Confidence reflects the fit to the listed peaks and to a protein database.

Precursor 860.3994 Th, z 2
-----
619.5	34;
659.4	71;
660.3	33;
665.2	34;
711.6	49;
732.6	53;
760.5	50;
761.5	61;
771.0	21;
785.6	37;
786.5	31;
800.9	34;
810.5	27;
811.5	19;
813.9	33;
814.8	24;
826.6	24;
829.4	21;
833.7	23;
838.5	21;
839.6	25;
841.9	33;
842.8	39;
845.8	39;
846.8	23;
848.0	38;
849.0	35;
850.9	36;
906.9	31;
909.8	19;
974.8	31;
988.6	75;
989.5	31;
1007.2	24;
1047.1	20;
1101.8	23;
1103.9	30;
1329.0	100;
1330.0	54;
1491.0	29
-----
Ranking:
- TQEEEEEILDDLTR (confidence 90%)
Mods: none
Calculated monoisotopic mass: 1718.7847 Da
Precursor error: -0.2 ppm
Intensity explained: 26%
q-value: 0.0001
Order taken from the database: T1-Q2, D10-R14
Assigned peaks:
988.6	b8
732.6	y6
845.8	y7
619.5	y5
974.8	y8
989.5	b8 M+1
1103.9	y9
1491.0	y12
1101.8	b9
846.8	y7 M+1

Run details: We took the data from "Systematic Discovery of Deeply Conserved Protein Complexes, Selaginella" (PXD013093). The sample originates from Selaginella moellendorffii. Digested with trypsin. MS used: Orbitrap Fusion Lumos. MS2 resolution: low (0.5 m/z tolerance).